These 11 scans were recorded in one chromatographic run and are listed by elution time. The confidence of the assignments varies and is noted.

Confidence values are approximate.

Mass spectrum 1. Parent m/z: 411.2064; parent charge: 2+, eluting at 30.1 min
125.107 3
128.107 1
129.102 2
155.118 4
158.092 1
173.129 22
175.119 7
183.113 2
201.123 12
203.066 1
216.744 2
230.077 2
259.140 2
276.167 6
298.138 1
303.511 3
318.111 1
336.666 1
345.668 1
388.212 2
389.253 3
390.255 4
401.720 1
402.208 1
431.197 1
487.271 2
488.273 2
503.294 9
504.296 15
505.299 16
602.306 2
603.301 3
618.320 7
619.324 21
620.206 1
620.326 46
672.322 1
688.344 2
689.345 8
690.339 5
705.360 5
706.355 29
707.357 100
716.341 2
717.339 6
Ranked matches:
  NSN[Deamidated]VTTGK | 0.45
Measured neutral mass: 820.398 Da
Ions assigned: 707.36 (y7) | 620.33 (y6) | 173.13 (internal VT-CO) | 505.30 (y5) | 201.12 (internal VT) | 689.35 (y7-H2O) | 690.34 (y7-NH3) | 603.30 (y6-NH3) | 488.27 (y5-NH3) | 183.11 (internal VT-H2O) | 129.10 (y1-H2O) | 602.31 (y6-H2O) | 388.21 (y4-H2O) | 203.07 (internal SN[Deamidated]) | 345.67 (y7-NH3^2)

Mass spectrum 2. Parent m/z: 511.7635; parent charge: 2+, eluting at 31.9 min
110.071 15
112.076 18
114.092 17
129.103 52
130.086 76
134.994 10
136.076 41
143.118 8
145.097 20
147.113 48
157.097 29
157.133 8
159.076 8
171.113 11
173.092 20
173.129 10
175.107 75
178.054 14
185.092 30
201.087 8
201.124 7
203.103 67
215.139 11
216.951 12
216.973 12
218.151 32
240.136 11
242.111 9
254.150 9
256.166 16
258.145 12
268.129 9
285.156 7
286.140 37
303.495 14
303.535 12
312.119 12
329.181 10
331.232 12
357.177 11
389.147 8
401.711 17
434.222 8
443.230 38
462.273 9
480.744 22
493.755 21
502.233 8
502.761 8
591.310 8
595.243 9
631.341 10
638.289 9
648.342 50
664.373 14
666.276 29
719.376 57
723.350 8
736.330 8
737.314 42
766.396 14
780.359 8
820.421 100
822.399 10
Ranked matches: unknown
Measured neutral mass: 1021.512 Da

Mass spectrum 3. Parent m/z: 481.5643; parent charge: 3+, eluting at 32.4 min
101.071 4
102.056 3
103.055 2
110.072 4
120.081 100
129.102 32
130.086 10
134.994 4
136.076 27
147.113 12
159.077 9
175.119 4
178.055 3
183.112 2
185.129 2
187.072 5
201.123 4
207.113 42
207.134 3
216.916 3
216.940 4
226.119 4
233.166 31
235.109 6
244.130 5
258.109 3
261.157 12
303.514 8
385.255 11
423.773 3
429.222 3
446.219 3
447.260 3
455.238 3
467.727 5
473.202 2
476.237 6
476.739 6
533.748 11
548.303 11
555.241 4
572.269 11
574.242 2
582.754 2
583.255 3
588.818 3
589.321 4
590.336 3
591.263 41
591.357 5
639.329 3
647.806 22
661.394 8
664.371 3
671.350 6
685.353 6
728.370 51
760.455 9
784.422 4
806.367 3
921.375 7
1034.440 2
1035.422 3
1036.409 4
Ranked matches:
  FLDDQYRNENK with an M+1 precursor | 0.99
Measured neutral mass: 1441.671 Da (M+1 peak)
Order not shown by the fragments: Q5-E9
Ions assigned: 120.08 (imm(F)) | 591.26 (b9^2) | 129.10 (y1-H2O) | 233.17 (a2) | 136.08 (imm(Y)) | 647.81 (y10^2) | 261.16 (b2) | 147.11 (y1) | 533.75 (y8^2) | 130.09 (y1-NH3) | 476.74 (y7^2 isotope) | 476.24 (y7^2) | 467.73 (y7-NH3^2) | 244.13 (y2-NH3) | 101.07 (imm(Q)) | 806.37 (y6-NH3) | 583.26 (b9-NH3^2 isotope) | 102.06 (imm(E)) | 473.20 (b4-H2O) | 582.75 (b9-NH3^2)

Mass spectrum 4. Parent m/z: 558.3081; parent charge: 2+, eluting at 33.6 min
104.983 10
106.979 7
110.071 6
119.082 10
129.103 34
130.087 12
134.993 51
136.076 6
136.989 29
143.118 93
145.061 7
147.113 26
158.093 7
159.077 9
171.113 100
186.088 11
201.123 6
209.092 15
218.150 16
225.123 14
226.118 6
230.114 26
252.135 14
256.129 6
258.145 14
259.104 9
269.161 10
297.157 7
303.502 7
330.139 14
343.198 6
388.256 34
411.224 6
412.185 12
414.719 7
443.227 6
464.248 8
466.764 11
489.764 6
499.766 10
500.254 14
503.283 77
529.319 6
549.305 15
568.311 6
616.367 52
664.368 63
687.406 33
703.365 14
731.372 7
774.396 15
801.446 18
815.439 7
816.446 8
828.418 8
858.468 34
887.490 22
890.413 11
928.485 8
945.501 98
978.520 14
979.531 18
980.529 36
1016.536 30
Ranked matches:
  VASGNALN[Deamidated]GLAK | 0.80
  VASGNAIN[Deamidated]GLAK | 0.15
Measured neutral mass: 1114.602 Da
Ions assigned under the best match: 171.11 (b2) | 945.50 (y10) | 143.12 (a2) | 503.28 (y5) | 616.37 (y6) | 388.26 (y4) | 129.10 (y1-H2O) | 858.47 (y9) | 687.41 (y7) | 1016.54 (y11) | 147.11 (y1) | 801.45 (y8) | 218.15 (y2) | 549.31 (parent-H2O^2) | 330.14 (internal ASGN) | 258.15 (b3) | 412.19 (b5-NH3) | 130.09 (y1-NH3) | 186.09 (internal NA) | 499.77 (y11-H2O^2) | 259.10 (internal SGN) | 159.08 (internal AS) | 464.25 (y10-H2O^2) | 158.09 (internal NA-CO) | 297.16 (b4-H2O) | 145.06 (internal SG) | 201.12 (y2-NH3)

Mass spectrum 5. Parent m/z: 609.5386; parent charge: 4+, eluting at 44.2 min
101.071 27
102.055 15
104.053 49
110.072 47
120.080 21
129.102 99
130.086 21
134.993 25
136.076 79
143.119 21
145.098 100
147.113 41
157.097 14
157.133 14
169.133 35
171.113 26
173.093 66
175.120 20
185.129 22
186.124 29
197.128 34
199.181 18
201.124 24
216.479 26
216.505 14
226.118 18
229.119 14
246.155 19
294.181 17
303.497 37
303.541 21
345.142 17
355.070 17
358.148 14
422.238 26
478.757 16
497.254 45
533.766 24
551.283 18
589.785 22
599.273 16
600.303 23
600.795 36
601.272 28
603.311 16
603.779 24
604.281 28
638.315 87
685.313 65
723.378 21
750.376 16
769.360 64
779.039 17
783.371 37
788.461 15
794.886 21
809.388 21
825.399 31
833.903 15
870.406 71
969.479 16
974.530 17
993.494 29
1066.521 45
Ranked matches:
  TAGKFDQTYGHYPVTM[Oxidation]GE[Methyl]QFK | 0.35
Measured neutral mass: 2434.125 Da
Ions assigned: 145.10 (a2) | 129.10 (y1-H2O) | 136.08 (imm(Y)) | 870.41 (y7) | 173.09 (b2) | 685.31 (b12^2) | 769.36 (y6) | 104.05 (imm(M)) | 110.07 (imm(H)) | 1066.52 (y9) | 497.25 (internal HYPV) | 147.11 (y1) | 783.37 (b14^2) | 169.13 (internal PV-CO) | 197.13 (internal PV) | 825.40 (b15-NH3^2) | 186.12 (internal GK) | 604.28 (b11^2 isotope) | 101.07 (imm(Q)) | 422.24 (y3) | 603.78 (b11^2) | 201.12 (internal VT) | 533.77 (y9^2) | 120.08 (imm(F)) | 130.09 (y1-NH3) | 345.14 (internal DQT) | 294.18 (y2) | 969.48 (y8) | 833.90 (b15^2)

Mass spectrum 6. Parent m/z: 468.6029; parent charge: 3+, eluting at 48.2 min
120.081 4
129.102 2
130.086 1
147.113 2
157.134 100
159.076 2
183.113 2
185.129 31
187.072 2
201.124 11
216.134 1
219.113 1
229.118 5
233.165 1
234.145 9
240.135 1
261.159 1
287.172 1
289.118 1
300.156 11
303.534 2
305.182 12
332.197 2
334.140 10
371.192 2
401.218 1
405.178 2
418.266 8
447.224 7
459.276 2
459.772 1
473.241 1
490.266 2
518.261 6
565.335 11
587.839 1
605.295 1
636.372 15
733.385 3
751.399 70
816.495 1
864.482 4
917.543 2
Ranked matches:
  VEGTVKTAGGKAASK | 0.75
Measured neutral mass: 1402.787 Da
Ions assigned: 305.18 (y3) | 201.12 (a2) | 234.15 (y2) | 229.12 (b2) | 147.11 (y1) | 129.10 (y1-H2O) | 216.13 (y2-H2O) | 287.17 (y3-H2O) | 130.09 (y1-NH3) | 459.77 (y10^2)

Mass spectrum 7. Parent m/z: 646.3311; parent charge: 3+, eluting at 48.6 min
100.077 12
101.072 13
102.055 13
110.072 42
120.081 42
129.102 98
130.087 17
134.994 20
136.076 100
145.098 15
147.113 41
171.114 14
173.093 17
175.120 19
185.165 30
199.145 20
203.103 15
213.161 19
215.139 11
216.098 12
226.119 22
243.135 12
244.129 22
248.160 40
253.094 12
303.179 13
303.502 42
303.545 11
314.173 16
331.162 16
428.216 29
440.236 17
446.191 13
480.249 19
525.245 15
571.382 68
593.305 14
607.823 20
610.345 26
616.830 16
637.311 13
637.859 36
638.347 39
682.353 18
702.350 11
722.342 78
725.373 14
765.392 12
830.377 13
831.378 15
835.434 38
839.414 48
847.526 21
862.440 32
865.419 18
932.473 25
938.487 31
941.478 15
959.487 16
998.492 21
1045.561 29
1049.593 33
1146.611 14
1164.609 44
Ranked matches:
  HDGLGLELYVNDGIHQR with an M+1 precursor | 0.99
Measured neutral mass: 1935.971 Da (M+1 peak)
Order not shown by the fragments: H1-D2, G3-L6, G13-I14
Ions assigned: 136.08 (imm(Y)) | 722.34 (b7) | 839.41 (y7) | 110.07 (imm(H)) | 835.43 (b8) | 938.49 (y8) | 610.35 (y5) | 998.49 (b9) | 607.82 (y10^2) | 175.12 (y1) | 440.24 (y3) | 593.31 (b6) | 725.37 (y6) | 101.07 (imm(Q)) | 303.18 (y2) | 102.06 (imm(E)) | 253.09 (b2)

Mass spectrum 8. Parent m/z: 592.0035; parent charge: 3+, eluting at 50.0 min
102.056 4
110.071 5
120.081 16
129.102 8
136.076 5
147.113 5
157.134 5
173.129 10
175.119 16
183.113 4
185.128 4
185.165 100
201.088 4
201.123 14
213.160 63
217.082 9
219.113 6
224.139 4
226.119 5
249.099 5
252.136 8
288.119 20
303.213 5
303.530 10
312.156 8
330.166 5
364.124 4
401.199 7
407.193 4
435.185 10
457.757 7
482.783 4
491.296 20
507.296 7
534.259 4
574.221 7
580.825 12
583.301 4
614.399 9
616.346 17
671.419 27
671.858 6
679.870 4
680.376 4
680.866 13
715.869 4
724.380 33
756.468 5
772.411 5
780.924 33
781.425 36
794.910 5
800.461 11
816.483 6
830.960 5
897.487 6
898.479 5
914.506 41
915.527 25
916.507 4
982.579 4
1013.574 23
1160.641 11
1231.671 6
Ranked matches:
  LVISEAFVNEGPTLKR with an M+1 precursor | 0.99
Measured neutral mass: 1772.989 Da (M+1 peak)
Order not shown by the fragments: L1-V2, P12-L14
Ions assigned: 185.17 (a2) | 213.16 (b2) | 914.51 (y8) | 781.43 (y14^2 isotope) | 724.38 (y13^2) | 780.92 (y14^2) | 671.42 (y6) | 1013.57 (y9) | 288.12 (internal SEA) | 616.35 (y11^2) | 175.12 (y1) | 120.08 (imm(F)) | 201.12 (internal IS) | 680.87 (y12^2) | 580.83 (y10^2) | 1160.64 (y10) | 800.46 (y7) | 435.19 (internal SEAF) | 173.13 (internal IS-CO) | 614.40 (y5) | 217.08 (internal SE) | 312.16 (internal ISE-H2O) | 457.76 (y8^2) | 507.30 (y9^2) | 219.11 (internal AF) | 897.49 (y8-NH3) | 1231.67 (y11) | 671.86 (y12-H2O^2) | 330.17 (internal ISE) | 772.41 (y14-NH3^2) | 303.21 (y2) | 183.11 (internal IS-H2O) | 102.06 (imm(E)) | 715.87 (y13-NH3^2) | 201.09 (internal EA)

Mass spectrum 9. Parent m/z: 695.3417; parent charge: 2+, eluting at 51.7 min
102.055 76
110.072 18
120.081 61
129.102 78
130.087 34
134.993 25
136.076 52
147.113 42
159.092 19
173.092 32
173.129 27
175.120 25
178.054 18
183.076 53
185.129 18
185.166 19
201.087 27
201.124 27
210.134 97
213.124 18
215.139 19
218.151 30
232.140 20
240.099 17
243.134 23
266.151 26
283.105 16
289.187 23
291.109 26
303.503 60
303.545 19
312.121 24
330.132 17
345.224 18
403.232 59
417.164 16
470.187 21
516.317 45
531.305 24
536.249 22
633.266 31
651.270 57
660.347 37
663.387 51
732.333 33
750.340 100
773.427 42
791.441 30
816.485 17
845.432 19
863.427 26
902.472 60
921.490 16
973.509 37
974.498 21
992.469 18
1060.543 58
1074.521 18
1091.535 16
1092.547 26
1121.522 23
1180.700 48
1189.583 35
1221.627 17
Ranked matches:
  [Acetyl]-ASESAEIEWLGR | 0.85
Measured neutral mass: 1388.669 Da
Order not shown by the fragments: A1-S2
Ions assigned: 102.06 (imm(E)) | 902.47 (y7) | 1060.54 (y9) | 183.08 (b2-H2O) | 773.43 (y6) | 660.35 (y5) | 973.51 (y8) | 1189.58 (y10) | 173.09 (a2) | 201.09 (b2) | 175.12 (y1) | 312.12 (b3-H2O) | 531.31 (y4) | 470.19 (b5-H2O) | 232.14 (y2) | 159.09 (imm(W)) | 345.22 (y3) | 330.13 (b3) | 417.16 (b4)

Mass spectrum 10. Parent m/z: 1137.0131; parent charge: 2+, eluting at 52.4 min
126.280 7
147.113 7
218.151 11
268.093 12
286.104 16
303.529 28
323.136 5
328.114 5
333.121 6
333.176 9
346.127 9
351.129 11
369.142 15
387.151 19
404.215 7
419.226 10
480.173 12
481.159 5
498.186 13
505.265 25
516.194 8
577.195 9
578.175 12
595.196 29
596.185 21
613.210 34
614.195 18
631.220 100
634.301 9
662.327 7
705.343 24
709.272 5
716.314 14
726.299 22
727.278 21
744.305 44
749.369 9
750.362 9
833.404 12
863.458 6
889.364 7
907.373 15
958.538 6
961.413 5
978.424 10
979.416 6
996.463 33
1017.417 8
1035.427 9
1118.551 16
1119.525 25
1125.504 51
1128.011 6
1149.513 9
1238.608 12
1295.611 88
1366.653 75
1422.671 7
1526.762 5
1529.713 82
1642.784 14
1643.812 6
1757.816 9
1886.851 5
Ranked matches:
  [Acetyl]-ENTEDIYAGIEYQAETADAK | 0.70
Measured neutral mass: 2272.012 Da
Ions assigned: 631.22 (b5) | 1295.61 (y12) | 1529.71 (y14) | 1366.65 (y13) | 1125.50 (y10) | 744.31 (b6) | 613.21 (b5-H2O) | 996.46 (y9) | 505.27 (y5) | 705.34 (y7) | 726.30 (b6-H2O) | 727.28 (b6-NH3) | 387.15 (b3) | 614.20 (b5-NH3) | 286.10 (b2) | 907.37 (b7) | 369.14 (b3-H2O) | 716.31 (a6) | 1642.78 (y15) | 498.19 (b4-H2O) | 1238.61 (y11) | 268.09 (b2-H2O) | 833.40 (y8) | 218.15 (y2) | 346.13 (internal TED) | 634.30 (y6) | 1035.43 (b9) | 333.18 (y3) | 1757.82 (y16) | 1017.42 (b9-H2O) | 516.19 (b4) | 404.22 (y4) | 889.36 (b7-H2O) | 147.11 (y1) | 1128.01 (parent-H2O^2) | 1886.85 (y17) | 328.11 (internal TED-H2O)

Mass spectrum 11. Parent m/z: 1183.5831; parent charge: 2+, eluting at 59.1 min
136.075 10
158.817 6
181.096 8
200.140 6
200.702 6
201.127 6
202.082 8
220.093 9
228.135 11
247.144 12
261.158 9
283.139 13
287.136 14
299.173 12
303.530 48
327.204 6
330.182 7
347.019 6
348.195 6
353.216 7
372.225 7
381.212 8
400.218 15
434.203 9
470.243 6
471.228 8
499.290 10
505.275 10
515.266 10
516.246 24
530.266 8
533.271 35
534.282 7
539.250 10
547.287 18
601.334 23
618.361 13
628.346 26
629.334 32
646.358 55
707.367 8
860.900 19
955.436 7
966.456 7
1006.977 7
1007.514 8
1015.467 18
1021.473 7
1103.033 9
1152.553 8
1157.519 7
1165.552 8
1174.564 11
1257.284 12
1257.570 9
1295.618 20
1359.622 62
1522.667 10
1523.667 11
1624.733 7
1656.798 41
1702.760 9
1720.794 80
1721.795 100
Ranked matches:
  VFTANIPTYPSGLW[Dioxidation]TFTM[Oxidation]GSK | 0.25
Measured neutral mass: 2365.152 Da
Ions assigned: 1721.80 (y15 isotope) | 1720.79 (y15) | 1359.62 (y12) | 646.36 (b6) | 1656.80 (y15-CH4SO) | 533.27 (b5) | 629.33 (b6-NH3) | 628.35 (b6-H2O) | 516.25 (b5-NH3) | 860.90 (y15^2) | 400.22 (internal TANI) | 287.14 (internal TAN) | 618.36 (a6) | 299.17 (internal ANI) | 247.14 (b2) | 1174.56 (parent-H2O^2) | 1523.67 (y13 isotope) | 228.14 (internal NI) | 539.25 (y5) | 515.27 (b5-H2O) | 1522.67 (y13) | 136.08 (imm(Y)) | 505.28 (a5) | 1702.76 (y15-H2O) | 434.20 (internal FTAN) | 1007.51 (b9) | 330.18 (b3-H2O) | 1157.52 (y10-H2O) | 348.20 (b3) | 200.14 (internal NI-CO)

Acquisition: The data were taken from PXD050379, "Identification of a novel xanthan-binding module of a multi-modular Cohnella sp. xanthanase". Derived from Cohnella sp. The sample: strain: 56 VKM B-36720; genome: JAZDQE000000000; material: culture supernatant (secretome); extract: in-gel tryptic digest. Digested with trypsin. Recorded with HCD fragmentation (instrument: Q Exactive HF).